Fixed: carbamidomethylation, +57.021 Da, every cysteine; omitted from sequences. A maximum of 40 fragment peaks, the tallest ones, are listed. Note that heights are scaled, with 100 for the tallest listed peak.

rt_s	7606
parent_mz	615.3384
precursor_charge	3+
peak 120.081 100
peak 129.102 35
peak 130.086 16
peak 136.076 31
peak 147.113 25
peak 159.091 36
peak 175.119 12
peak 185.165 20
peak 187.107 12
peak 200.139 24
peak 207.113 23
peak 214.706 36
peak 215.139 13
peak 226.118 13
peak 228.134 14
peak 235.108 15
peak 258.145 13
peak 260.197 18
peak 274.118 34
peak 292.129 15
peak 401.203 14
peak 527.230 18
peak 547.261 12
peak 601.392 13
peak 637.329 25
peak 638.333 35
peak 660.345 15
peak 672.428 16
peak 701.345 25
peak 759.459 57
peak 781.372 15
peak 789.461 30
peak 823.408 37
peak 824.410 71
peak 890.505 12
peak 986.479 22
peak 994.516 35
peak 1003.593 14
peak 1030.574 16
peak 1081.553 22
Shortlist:
* TDKLENIGDVSAELVLK, probability 99%
Elemental formula: C80H138N20O29 | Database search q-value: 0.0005 | Order not fixed by the main ion series: T1-N6, G8-D9, E13-V15
Matched peaks: 129.102 = y1-H2O+, 130.086 = y1-NH3+, 147.113 = y1+, 258.145 = int VSA, 260.197 = y2+, 401.203 = int SAEL, 601.392 = y5+, 672.428 = y6+, 701.345 = b6+, 759.459 = y7+, 986.479 = b9+, 1030.574 = y10+

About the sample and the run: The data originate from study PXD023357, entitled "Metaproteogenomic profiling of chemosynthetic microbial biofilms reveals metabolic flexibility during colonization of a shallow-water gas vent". Recorded for this sample: organism: microbial mat metagenome (Epsilon- and Gammaproteobacteria); material: filamentous microbial biofilm; setting: shallow-water marine gas vent, about 3 m depth; extract: total protein, Laemmli buffer and urea, in-gel trypsin digest; method: label-free nanoLC-MS/MS, C18, Q Exactive HF, data-dependent acquisition. The enzyme used for digestion was trypsin.